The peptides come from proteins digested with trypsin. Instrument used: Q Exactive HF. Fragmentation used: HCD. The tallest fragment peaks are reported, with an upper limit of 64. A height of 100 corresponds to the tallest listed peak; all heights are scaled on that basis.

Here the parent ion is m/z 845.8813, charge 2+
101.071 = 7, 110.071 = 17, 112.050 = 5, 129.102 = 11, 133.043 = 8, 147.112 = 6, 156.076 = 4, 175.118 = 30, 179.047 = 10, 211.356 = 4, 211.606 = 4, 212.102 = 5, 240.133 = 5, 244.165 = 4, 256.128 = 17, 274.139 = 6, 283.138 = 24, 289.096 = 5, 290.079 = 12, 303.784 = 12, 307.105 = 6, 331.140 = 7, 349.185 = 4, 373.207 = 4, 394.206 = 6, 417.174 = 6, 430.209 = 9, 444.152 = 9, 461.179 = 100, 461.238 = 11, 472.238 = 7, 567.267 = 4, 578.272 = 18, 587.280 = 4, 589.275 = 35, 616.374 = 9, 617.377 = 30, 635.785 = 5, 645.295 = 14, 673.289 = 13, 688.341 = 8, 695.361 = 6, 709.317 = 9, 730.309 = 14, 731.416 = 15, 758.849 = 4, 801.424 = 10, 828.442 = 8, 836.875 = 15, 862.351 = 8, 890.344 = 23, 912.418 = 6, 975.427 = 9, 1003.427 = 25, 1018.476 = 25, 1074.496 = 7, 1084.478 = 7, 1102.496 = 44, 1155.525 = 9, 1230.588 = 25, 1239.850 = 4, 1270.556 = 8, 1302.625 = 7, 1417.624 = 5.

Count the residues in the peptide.
15 residues in total.

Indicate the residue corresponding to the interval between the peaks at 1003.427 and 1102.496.
The gap amounts to 99.069; the matching residue is valine (V) at residue mass 99.068.

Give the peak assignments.
ion	m/z
imm Q	101.071
imm H	110.071
imm C(cam)	133.043
y1	179.047
b3-H2O	256.128
b3	274.139
int(PGQ)	283.138
y2-H2O	289.096
y2-NH3	290.079
y2	307.105
int(GC(cam)I)	331.140
int(GC(cam)IV)	430.209
y4-NH3	444.152
y4	461.179
y10²⁺	578.272
y5	589.275
y11²⁺	635.785
a6	645.295
b6	673.289
y6	688.341
y12²⁺	709.317
b7	730.309
y13²⁺	758.849
y7	801.424
precursor-H2O²⁺	836.875
a8	862.351
b8	890.344
a9	975.427
b9	1003.427
y9	1018.476
a10	1074.496
b10-H2O	1084.478
b10	1102.496
y10	1155.525
b11	1230.588
y11	1270.556
y12	1417.624

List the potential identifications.
SSVFDHGC(cam)IVKPGQC(cam)
Probability correct: 0.99